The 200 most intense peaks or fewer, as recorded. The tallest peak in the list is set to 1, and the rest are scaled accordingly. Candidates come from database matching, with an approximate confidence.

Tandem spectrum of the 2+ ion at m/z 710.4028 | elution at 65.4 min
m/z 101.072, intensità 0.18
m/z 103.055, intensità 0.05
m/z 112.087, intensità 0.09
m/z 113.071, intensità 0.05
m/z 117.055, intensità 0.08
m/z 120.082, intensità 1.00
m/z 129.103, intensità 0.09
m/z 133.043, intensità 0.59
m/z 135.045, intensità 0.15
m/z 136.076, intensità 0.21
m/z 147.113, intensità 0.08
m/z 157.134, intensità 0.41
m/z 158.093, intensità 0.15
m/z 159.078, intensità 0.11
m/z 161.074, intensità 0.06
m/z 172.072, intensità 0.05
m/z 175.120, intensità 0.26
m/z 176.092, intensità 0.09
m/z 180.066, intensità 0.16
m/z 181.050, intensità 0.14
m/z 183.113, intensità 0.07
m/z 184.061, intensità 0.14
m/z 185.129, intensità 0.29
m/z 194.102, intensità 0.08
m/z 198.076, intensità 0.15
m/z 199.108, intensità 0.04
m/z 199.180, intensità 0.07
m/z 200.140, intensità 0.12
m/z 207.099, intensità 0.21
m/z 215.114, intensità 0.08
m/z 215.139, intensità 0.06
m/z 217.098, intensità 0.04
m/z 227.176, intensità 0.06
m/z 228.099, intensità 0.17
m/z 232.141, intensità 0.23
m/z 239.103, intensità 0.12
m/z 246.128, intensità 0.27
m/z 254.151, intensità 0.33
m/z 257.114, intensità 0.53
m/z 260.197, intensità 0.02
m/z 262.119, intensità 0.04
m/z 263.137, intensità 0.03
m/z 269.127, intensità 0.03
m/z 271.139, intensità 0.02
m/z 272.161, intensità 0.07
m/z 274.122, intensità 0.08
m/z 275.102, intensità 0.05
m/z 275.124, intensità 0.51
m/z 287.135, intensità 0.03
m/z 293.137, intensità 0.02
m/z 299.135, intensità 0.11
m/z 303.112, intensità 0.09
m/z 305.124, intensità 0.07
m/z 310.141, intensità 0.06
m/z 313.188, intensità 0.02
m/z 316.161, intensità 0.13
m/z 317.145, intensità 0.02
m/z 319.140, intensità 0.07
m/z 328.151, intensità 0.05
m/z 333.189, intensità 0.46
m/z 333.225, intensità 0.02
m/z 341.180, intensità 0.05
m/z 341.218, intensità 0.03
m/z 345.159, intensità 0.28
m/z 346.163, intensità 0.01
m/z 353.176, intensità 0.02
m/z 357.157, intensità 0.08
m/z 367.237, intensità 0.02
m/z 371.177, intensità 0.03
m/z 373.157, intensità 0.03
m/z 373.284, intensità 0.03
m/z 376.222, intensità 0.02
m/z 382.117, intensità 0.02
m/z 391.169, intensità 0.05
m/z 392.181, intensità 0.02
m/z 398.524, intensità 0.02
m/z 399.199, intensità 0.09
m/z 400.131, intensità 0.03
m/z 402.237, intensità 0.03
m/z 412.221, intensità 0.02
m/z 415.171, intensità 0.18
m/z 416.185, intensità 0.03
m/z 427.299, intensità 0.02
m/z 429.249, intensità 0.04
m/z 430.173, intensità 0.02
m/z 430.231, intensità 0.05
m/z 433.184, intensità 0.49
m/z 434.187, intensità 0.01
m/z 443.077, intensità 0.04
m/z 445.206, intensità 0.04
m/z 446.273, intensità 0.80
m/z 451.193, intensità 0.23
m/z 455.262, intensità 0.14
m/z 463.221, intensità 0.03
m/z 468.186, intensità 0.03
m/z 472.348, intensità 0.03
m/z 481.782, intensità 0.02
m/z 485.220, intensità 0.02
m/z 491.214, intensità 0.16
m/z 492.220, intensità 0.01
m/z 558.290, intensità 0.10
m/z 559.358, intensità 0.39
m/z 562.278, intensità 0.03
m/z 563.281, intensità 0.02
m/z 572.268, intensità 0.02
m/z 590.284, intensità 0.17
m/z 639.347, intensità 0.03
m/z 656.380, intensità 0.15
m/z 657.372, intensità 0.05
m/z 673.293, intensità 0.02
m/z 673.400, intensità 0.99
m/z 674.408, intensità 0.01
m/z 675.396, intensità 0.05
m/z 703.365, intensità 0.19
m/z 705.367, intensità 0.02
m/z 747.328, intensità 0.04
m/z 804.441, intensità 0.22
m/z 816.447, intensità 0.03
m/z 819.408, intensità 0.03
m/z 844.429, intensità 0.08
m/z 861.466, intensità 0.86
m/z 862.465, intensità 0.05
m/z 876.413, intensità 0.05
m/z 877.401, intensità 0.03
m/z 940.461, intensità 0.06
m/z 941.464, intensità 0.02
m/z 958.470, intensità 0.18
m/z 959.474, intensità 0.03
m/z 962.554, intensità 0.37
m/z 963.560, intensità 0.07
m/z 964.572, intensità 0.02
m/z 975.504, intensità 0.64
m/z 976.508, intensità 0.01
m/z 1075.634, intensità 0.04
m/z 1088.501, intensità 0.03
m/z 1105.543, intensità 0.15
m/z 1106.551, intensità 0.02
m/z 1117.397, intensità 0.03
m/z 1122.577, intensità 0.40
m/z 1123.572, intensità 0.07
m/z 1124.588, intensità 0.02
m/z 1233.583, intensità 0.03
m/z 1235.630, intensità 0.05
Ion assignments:
129.103	y1-H2O
133.043	imm(C(cam))
136.076	imm(Y)
147.113	y1
157.134	a2
185.129	b2
260.197	y2
345.159	b3
346.163	b3 iso1
373.284	y3
472.348	y4
481.782	y8++
962.554	y8
963.560	y8 iso1
964.572	y8 iso2
1075.634	y9
Candidates:
  ALC(cam)LPTEYVLLK | 90%
PTMs: carbamidomethylation on C3
Molecular formula: C66H110N14O18S
Precursor mass error: +4.7 ppm
Matched intensity: 14%
Cleavages seen: 7 of 11
Neutral mass: 1418.791 Da

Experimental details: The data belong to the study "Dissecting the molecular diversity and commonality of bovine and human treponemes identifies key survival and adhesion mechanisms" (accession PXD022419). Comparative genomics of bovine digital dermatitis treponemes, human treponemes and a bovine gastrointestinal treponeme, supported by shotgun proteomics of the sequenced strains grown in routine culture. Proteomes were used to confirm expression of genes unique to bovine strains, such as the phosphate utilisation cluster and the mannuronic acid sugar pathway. Conditions of this sample: material: cell pellet. Digestion was done with trypsin. Instrument of acquisition: Q Exactive.